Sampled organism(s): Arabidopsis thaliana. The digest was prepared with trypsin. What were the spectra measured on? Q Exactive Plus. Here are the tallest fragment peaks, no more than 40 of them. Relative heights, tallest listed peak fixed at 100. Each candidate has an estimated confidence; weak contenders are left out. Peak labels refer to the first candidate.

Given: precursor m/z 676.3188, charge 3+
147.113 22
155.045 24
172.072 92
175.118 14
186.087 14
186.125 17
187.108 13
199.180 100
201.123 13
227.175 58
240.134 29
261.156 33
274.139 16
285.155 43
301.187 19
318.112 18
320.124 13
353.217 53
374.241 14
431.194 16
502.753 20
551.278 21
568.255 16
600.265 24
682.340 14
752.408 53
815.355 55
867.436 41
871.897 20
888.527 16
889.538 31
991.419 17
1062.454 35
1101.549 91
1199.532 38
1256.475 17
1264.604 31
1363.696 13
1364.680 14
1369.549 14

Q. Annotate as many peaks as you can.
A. y1 +K = 147.11; y2 +N = 261.16; y3 +I = 374.24; y8 = 991.42; y9 +A = 1062.45; y10++ +H = 600.27; y14++ = 815.36; y15++ +I = 871.90; b2 +GN = 172.07; b3 +L = 285.16; b2-NH3 = 155.05; internal DAM = 318.11; internal IDAM = 431.19

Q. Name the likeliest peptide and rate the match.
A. {"GNLIDAMLHADEEEDINK": "99%"}

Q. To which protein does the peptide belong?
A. Serine/threonine protein phosphatase 2A regulatory subunit B''beta (B''BETA, Q5QIT3), residues 289 to 306; it is shared, with other genes numbering 5.

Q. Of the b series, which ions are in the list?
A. b2 and b3.

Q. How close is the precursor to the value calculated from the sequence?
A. Using the theoretical m/z of 676.3177, one obtains an error of +1.6 ppm.